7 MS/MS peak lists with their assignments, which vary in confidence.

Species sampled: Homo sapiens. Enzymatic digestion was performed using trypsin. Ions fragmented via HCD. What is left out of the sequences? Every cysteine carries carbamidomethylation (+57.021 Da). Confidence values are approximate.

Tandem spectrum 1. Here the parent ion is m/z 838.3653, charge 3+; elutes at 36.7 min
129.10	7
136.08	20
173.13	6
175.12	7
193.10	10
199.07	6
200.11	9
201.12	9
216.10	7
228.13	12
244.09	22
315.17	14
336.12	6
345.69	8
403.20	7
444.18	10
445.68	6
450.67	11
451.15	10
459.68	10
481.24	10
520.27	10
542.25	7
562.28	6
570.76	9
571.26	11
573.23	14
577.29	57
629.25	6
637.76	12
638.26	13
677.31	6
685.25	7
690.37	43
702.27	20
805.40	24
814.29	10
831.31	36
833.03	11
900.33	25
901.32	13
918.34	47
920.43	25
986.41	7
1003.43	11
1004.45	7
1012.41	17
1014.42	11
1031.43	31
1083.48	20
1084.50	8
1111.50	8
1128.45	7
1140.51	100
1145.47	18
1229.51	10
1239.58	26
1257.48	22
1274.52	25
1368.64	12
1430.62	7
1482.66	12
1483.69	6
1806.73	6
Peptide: (carb)-REDEEESLNEVGYDDIGGCRK
Match probability: 99%
Peak labels: {"520.27": "y4", "577.29": "y5", "690.37": "y6", "345.69": "y6²⁺", "805.40": "y7", "403.20": "y7²⁺", "920.43": "y8", "1083.48": "y9", "542.25": "y9²⁺", "1140.51": "y10", "570.76": "y10²⁺", "1239.58": "y11", "1482.66": "y13", "200.11": "b1", "444.18": "b3", "573.23": "b4", "702.27": "b5", "831.31": "b6", "918.34": "b7", "459.68": "b7²⁺", "1031.43": "b8", "1145.47": "b9", "1274.52": "b10", "637.76": "b10²⁺", "129.10": "y1-H2O", "685.25": "b5-NH3", "814.29": "b6-NH3", "900.33": "b7-H2O", "901.32": "b7-NH3", "450.67": "b7-H2O²⁺", "1128.45": "b9-NH3", "1257.48": "b10-NH3", "629.25": "b10-NH3²⁺", "1003.43": "a8", "173.13": "internal-SL-CO", "201.12": "internal-SL", "216.10": "internal-NE-CO", "228.13": "internal-LN", "244.09": "internal-NE", "315.17": "internal-SLN", "336.12": "internal-GYD", "451.15": "internal-GYDD", "136.08": "imm Y", "571.26": "y10²⁺+i", "638.26": "b10²⁺+i"}

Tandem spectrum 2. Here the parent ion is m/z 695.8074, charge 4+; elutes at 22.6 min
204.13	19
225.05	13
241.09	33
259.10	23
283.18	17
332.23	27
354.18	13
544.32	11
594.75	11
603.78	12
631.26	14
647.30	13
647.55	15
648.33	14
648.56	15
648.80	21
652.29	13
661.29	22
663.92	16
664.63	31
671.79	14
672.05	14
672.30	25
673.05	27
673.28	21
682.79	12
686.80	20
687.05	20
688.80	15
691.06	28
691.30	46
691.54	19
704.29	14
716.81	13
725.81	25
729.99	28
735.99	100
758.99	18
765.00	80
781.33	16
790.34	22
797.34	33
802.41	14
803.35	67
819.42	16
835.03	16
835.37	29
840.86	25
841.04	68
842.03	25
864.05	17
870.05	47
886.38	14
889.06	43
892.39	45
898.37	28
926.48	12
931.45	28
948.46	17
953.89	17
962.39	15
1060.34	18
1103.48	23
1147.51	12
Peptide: NGSLDSPGKQDTEEDEEEDEKDKGK isolated at M+1
Match probability: 90%
Peak labels: {"204.13": "y2", "332.23": "y3", "819.42": "y7", "948.46": "y8", "603.78": "y10²⁺", "661.29": "y11²⁺", "725.81": "y12²⁺", "790.34": "y13²⁺", "840.86": "y14²⁺", "898.37": "y15²⁺", "962.39": "y16²⁺", "1103.48": "y19²⁺", "735.99": "y19³⁺", "765.00": "y20³⁺", "803.35": "y21³⁺", "841.04": "y22³⁺", "870.05": "y23³⁺", "889.06": "y24³⁺", "259.10": "b3", "652.29": "y11-H2O²⁺", "716.81": "y12-H2O²⁺", "781.33": "y13-H2O²⁺", "953.89": "y16-NH3²⁺", "241.09": "b3-H2O", "354.18": "b4-H2O", "691.06": "p-H2O⁴⁺", "691.30": "p-NH3⁴⁺", "283.18": "internal-PGK"}

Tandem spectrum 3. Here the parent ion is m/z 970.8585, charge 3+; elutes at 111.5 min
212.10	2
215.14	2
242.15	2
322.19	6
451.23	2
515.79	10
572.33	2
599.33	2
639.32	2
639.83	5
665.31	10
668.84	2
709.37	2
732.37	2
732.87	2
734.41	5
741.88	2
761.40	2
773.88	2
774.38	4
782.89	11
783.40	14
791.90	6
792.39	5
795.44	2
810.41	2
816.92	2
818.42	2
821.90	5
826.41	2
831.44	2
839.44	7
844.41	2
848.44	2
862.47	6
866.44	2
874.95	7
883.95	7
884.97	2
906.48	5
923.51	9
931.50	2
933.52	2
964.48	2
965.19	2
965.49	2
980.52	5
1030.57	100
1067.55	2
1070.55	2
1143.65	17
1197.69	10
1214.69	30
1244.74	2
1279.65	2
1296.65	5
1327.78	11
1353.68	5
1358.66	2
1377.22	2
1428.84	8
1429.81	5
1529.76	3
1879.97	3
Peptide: QTVNRGPGLGSTQGQTIALPAQGLIEFR isolated at M+1
Match probability: 90%
Peak labels: {"322.19": "y2", "451.23": "y3", "734.41": "y6", "862.47": "y7", "933.52": "y8", "1030.57": "y9", "515.79": "y9²⁺", "1143.65": "y10", "572.33": "y10²⁺", "1214.69": "y11", "1327.78": "y12", "1428.84": "y13", "599.33": "b5", "810.41": "b8", "923.51": "b9", "980.52": "b10", "1067.55": "b11", "1296.65": "b13", "1353.68": "b14", "791.90": "b16²⁺", "848.44": "b17²⁺", "883.95": "b18²⁺", "1879.97": "b19", "212.10": "b2-H2O", "639.32": "b6-NH3", "906.48": "b9-NH3", "1279.65": "b13-NH3", "639.83": "b13-H2O²⁺", "668.84": "b14-NH3²⁺", "732.37": "b15-H2O²⁺", "732.87": "b15-NH3²⁺", "782.89": "b16-H2O²⁺", "783.40": "b16-NH3²⁺", "839.44": "b17-H2O²⁺", "874.95": "b18-H2O²⁺", "931.50": "b19-H2O²⁺", "215.14": "internal-TI"}

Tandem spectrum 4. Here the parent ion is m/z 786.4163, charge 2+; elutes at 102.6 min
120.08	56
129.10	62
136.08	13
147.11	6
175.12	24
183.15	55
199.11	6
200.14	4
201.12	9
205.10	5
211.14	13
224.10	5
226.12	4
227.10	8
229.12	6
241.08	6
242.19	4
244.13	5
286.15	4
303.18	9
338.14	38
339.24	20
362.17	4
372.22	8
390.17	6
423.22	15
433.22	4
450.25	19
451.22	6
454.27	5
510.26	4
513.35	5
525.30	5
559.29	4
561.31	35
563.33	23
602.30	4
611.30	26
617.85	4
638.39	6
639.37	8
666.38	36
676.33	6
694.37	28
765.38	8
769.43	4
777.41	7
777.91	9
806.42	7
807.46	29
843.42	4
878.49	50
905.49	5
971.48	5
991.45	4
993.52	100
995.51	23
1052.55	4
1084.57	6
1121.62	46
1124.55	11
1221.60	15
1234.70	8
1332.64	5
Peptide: (pyro)-QEPIKDALMLFQR
Match probability: 99%
Peak labels: {"175.12": "y1", "303.18": "y2", "450.25": "y3", "563.33": "y4", "694.37": "y5", "807.46": "y6", "878.49": "y7", "993.52": "y8", "1121.62": "y9", "561.31": "y9²⁺", "1234.70": "y10", "617.85": "y10²⁺", "666.38": "y11²⁺", "241.08": "b2", "338.14": "b3", "451.22": "b4", "765.38": "b7", "286.15": "y2-NH3", "433.22": "y3-NH3", "676.33": "b6-H2O", "423.22": "a4", "777.41": "p-H2O²⁺", "777.91": "p-NH3²⁺", "183.15": "internal-PI-CO", "199.11": "internal-EP-CO", "211.14": "internal-PI", "227.10": "internal-EP", "242.19": "internal-IK", "244.13": "internal-KD", "339.24": "internal-PIK", "454.27": "internal-PIKD", "525.30": "internal-PIKDA", "638.39": "internal-PIKDAL", "120.08": "imm F"}

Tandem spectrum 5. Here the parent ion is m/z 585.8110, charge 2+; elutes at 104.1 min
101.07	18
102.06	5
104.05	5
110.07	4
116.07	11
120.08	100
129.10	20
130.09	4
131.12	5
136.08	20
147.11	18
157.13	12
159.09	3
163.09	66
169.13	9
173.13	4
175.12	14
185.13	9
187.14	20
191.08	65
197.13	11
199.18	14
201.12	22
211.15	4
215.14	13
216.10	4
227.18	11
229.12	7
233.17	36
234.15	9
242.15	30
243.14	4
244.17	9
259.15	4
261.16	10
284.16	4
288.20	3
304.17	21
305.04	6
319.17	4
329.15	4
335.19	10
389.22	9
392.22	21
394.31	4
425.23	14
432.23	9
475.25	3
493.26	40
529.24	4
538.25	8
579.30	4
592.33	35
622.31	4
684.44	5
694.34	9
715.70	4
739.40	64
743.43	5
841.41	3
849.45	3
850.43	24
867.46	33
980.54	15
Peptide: (carb)-FLQFVTGTSK
Match probability: 99%
Peak labels: {"147.11": "y1", "234.15": "y2", "335.19": "y3", "392.22": "y4", "493.26": "y5", "592.33": "y6", "739.40": "y7", "867.46": "y8", "980.54": "y9", "191.08": "b1", "304.17": "b2", "432.23": "b3", "579.30": "b4", "129.10": "y1-H2O", "130.09": "y1-NH3", "475.25": "y5-H2O", "849.45": "y8-H2O", "850.43": "y8-NH3", "425.23": "y8-H2O²⁺", "163.09": "a1", "173.13": "internal-VT-CO", "201.12": "internal-VT", "242.15": "internal-LQ", "389.22": "internal-LQF", "101.07": "imm Q", "120.08": "imm F"}

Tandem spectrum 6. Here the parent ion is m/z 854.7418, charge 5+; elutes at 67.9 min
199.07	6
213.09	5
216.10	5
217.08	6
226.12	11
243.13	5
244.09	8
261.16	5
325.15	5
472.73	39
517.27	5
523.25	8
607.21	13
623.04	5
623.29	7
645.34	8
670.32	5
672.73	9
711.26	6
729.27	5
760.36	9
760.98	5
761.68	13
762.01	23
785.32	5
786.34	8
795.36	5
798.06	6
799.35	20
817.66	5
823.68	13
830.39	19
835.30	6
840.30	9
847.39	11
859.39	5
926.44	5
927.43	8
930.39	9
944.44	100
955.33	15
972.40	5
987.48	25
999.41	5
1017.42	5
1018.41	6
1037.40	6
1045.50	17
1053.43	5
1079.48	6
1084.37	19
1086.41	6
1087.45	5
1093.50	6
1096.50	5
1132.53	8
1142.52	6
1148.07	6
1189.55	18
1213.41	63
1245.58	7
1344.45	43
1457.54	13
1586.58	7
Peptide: DLHDDDEDEEMLETADGESMNTEESNQGSTPSDQQQNK isolated at M+1
Match probability: 75%
Alternative assignments: DLHDDDEDEEMLETADGESMNTEESN(deam)QGSTPSDQQQNK (confidence 5%); something else (confidence 20%)
Peak labels (best match): {"261.16": "y2", "517.27": "y4", "645.34": "y5", "760.36": "y6", "847.39": "y7", "944.44": "y8", "472.73": "y8²⁺", "1045.50": "y9", "523.25": "y9²⁺", "1132.53": "y10", "1189.55": "y11", "711.26": "b6", "840.30": "b7", "955.33": "b8", "1084.37": "b9", "1213.41": "b10", "607.21": "b10²⁺", "1344.45": "b11", "672.73": "b11²⁺", "1457.54": "b12", "729.27": "b12²⁺", "1586.58": "b13", "926.44": "y8-H2O", "927.43": "y8-NH3", "1053.43": "y19-NH3²⁺", "835.30": "b14-H2O²⁺", "199.07": "internal-ES-H2O", "216.10": "internal-NT", "217.08": "internal-ES", "243.13": "internal-LE", "244.09": "internal-DQ"}

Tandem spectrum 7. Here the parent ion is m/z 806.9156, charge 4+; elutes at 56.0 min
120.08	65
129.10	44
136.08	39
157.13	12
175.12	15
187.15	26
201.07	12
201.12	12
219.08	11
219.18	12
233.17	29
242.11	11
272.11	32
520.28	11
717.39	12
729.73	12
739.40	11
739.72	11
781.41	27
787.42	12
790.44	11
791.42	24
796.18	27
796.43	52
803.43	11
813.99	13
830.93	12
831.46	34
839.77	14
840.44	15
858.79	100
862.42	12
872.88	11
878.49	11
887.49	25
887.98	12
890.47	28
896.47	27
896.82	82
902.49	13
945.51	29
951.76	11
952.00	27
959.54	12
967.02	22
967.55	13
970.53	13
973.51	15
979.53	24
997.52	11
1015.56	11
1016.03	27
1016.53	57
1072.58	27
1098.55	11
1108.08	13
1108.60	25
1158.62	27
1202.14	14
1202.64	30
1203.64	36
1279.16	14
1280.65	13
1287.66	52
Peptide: MSATFIGNSTAIQELFKRISEQFTAMFR
Match probability: 90%
Peak labels: {"175.12": "y1", "830.93": "y13²⁺", "887.49": "y14²⁺", "952.00": "y15²⁺", "1016.03": "y16²⁺", "1072.58": "y17²⁺", "1108.08": "y18²⁺", "1158.62": "y19²⁺", "1202.14": "y20²⁺", "839.77": "y21³⁺", "1287.66": "y22²⁺", "858.79": "y22³⁺", "896.47": "y23³⁺", "945.51": "y24³⁺", "219.08": "b2", "1279.16": "y22-NH3²⁺", "201.07": "b2-H2O", "272.11": "b3-H2O", "120.08": "imm F", "1016.53": "y16²⁺+i", "1202.64": "y20²⁺+i"}